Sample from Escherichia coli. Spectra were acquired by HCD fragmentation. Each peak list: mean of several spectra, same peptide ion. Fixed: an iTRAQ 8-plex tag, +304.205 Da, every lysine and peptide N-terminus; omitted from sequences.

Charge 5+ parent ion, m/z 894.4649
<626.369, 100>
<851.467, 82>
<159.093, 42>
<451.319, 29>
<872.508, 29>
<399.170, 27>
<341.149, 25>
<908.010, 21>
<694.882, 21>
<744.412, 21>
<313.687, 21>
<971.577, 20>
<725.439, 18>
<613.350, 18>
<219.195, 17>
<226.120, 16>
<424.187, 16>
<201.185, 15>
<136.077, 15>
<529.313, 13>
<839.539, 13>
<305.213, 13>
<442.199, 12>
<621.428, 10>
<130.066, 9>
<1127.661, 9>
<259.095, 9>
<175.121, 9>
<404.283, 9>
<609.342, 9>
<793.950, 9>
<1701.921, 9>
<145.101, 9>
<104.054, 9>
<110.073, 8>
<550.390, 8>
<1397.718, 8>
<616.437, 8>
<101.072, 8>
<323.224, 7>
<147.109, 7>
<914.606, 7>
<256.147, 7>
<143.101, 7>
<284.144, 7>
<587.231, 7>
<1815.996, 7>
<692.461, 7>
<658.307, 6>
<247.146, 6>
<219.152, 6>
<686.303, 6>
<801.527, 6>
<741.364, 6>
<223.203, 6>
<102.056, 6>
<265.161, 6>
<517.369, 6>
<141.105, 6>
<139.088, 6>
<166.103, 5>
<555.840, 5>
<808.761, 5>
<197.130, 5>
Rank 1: PAGRPLVDDYVVDIPQDTWIEQPWDMGVVFVPPISGR
Confidence in the match: 0.90
Modified residues: only the fixed ones
Share of listed intensity explained: 72%
Source protein: Xanthine-guanine phosphoribosyltransferase (gpt, P0A9M5)
Organism: Escherichia coli
Stretches of unproven order: P1-D8, P15-M26, G27-V28, P33-G36
Annotated peaks: 175.121 -> y1+ | 529.313 -> y5+ | 265.161 -> y5++ | 626.369 -> y6+ | 313.687 -> y6++ | 725.439 -> y7+ | 872.508 -> y8+ | 971.577 -> y9+ | 1127.661 -> y11+ | 555.840 -> b8++ | 613.350 -> b9++ | 694.882 -> b10++ | 744.412 -> b11++ | 793.950 -> b12++ | 1701.921 -> b13+ | 851.467 -> b13++ | 908.010 -> b14++ | 609.342 -> y6-NH3+ | 1397.718 -> b22-H2O++ | 197.130 -> int VP | 219.152 -> int VF-CO | 226.120 -> int PQ | 247.146 -> int VF | 256.147 -> int PW-CO | 284.144 -> int PW | 341.149 -> int PQD | 399.170 -> int PWD | 442.199 -> int PQDT | 587.231 -> int PWDMG | 686.303 -> int PWDMGV | 741.364 -> int PQDTWI | 101.072 -> imm(Q) | 102.056 -> imm(E) | 104.054 -> imm(M) | 136.077 -> imm(Y) | 159.093 -> imm(W) | 305.213 -> tag ion